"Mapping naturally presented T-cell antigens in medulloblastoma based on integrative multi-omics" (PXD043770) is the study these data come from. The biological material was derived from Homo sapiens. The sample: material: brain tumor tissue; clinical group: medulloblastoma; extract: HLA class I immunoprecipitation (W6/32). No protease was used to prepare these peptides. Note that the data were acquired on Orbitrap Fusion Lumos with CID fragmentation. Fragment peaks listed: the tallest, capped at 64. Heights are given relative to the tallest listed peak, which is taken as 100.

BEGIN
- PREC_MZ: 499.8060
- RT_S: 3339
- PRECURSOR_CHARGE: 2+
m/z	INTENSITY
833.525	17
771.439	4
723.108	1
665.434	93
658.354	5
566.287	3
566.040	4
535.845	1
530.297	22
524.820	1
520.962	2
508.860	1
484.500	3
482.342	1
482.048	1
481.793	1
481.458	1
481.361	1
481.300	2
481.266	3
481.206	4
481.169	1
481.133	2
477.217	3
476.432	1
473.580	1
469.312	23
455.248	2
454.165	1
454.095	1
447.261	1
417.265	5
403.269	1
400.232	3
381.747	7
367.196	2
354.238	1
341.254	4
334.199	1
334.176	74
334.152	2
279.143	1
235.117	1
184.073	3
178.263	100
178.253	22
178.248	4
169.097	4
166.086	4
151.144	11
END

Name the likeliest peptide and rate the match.
* KVLGAPVPAF	secure, 99%

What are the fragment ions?
665.43  b7
334.18  y3
469.31  b5
530.30  y5
833.53  b9
381.75  b8(2+)
417.27  b9(2+)
658.35  y7
341.25  b3
771.44  y8
166.09  y1
169.10  int(AP)